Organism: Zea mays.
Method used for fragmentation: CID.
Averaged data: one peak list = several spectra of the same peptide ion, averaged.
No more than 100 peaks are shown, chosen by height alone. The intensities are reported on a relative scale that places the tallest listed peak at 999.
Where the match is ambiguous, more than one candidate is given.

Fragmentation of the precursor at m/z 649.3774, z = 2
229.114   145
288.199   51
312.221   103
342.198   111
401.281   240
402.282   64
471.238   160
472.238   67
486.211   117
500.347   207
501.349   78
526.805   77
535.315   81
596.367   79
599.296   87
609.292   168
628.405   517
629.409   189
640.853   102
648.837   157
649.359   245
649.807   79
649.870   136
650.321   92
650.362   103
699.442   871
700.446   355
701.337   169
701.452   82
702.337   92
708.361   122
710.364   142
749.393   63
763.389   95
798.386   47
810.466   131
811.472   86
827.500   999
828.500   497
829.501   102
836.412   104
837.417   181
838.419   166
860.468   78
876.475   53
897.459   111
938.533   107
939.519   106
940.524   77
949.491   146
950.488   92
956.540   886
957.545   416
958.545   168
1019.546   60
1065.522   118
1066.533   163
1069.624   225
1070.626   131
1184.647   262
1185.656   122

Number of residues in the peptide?
Residue count: 11.

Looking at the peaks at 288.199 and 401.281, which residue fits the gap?
The observed gap, 113.082, agrees with the residue mass of leucine or isoleucine (L/I), 113.084.

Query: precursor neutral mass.
1296.740 Da, which is the difference m/z − 1.00728 multiplied by 2.

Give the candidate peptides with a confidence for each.
IDIEQAQVLIR
Conf.: 99%

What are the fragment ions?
[(229.114, "b2"), (288.199, "y2"), (342.198, "b3"), (401.281, "y3"), (402.282, "y3 13C"), (471.238, "b4"), (472.238, "b4 13C"), (486.211, "internal-DIEQ"), (500.347, "y4"), (501.349, "y4 13C"), (526.805, "y9-NH3++"), (535.315, "y9++"), (599.296, "b5"), (628.405, "y5"), (629.409, "y5 13C"), (640.853, "parent-NH3++"), (649.359, "parent++"), (649.870, "parent++ 13C"), (650.362, "parent++ 13C2"), (699.442, "y6"), (700.446, "y6 13C"), (701.452, "y6 13C2"), (798.386, "b7"), (810.466, "y7-NH3"), (811.472, "y7-NH3 13C"), (827.500, "y7"), (828.500, "y7 13C"), (829.501, "y7 13C2"), (897.459, "b8"), (938.533, "y8-H2O"), (939.519, "y8-NH3"), (940.524, "y8-NH3 13C"), (956.540, "y8"), (957.545, "y8 13C"), (958.545, "y8 13C2"), (1069.624, "y9"), (1070.626, "y9 13C"), (1184.647, "y10"), (1185.656, "y10 13C")]

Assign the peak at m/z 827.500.
Identity of m/z 827.500: y7 - the last 7 residues (QAQVLIR), charge 1+.

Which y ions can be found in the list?
y2, y3, y4, y5, y6, y7, y8, y9 and y10.